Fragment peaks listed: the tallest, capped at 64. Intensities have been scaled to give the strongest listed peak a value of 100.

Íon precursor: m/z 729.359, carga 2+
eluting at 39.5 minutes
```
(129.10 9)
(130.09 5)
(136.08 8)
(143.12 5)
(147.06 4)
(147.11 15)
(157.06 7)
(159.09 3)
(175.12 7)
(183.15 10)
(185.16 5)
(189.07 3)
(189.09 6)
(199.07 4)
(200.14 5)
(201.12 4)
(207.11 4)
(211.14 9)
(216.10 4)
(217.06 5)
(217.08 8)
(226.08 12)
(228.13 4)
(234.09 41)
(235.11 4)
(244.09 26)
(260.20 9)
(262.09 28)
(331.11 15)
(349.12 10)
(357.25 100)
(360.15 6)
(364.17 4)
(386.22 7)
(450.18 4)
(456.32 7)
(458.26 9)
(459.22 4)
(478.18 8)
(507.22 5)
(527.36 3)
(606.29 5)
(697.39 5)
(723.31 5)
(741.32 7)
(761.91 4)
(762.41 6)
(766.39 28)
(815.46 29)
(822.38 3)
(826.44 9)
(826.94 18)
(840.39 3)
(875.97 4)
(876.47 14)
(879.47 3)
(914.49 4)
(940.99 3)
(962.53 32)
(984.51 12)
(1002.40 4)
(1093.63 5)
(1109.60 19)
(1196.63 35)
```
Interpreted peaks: y1 +K 147.11, y2 +L 260.20, y3 +P 357.25, y4 +V 456.32, y5 +A 527.36, y8 +SSN 815.46, y9 +F 962.53, y10 +F 1109.60, y11 +S 1196.63, b2 +SC(+71.04) 262.09, b3 +S 349.12, b9 1002.40, y1-H2O 129.10, y1-NH3 130.09, b3-H2O 331.11, b4-H2O 478.18, a2 234.09, internal PL-CO 183.15, internal SF-CO 207.11, internal PL 211.14, internal SF 235.11, internal SSNA 360.15
Peptide: SC(+71.04)SFFSSNAVPLK
Certainty: favoured
Neutral mass: 1456.703 Da

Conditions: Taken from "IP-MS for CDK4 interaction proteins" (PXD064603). The sample is from Homo sapiens. Sample conditions: strain: HEK-293T; material: cells; genotype: Flag empty vector; treatment: anti-Flag immunoprecipitation; time: 48 h after transfection; extract: Flag M2-agarose pull-down, SDS-PAGE. The digest was prepared with trypsin. Acquired on Orbitrap Fusion Lumos with HCD.